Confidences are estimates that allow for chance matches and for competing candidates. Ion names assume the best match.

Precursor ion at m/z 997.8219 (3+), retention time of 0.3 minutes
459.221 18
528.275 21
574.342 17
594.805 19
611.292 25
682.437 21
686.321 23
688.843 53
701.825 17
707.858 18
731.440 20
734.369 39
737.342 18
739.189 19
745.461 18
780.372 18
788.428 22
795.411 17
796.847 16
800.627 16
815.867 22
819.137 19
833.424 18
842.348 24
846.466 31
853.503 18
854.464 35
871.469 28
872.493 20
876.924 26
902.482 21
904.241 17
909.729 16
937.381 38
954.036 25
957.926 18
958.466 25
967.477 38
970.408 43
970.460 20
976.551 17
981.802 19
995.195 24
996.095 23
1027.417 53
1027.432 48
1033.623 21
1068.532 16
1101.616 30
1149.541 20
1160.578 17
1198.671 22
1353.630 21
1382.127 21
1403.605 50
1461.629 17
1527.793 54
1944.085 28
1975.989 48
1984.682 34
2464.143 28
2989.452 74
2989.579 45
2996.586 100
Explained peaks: 1403.605 -> y12; 1027.432 -> y9; 970.408 -> y8; 937.381 -> y17-NH3^2+; 1101.616 -> b10; 611.292 -> y5; 842.348 -> y7; 1198.671 -> b11; 853.503 -> b8
Suggested sequence: LVPYGPLLFTPAMMGVNYGQAC(+57.02)FEGMK (strong)
Mods: carbamidomethylation on C22 | Elemental formula: C137H207N31O36S4 | Calculated monoisotopic mass: 2990.4203 Da | Bond coverage: 8 of 26 | Order taken from the database: L1-L8, F9-T10, A12-G15, V16-Y18, A21-C22, F23-K27

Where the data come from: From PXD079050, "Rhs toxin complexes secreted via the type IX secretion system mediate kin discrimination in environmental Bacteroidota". Biological source: Chryseobacterium nematophagum. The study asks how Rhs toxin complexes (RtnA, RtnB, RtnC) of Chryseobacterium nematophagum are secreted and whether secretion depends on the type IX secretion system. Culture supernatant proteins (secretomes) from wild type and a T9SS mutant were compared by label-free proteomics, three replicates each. Recorded for this sample: material: culture supernatant (secreted proteins); time: overnight culture; extract: TCA precipitation. Enzyme: trypsin. Instrument = timsTOF HT.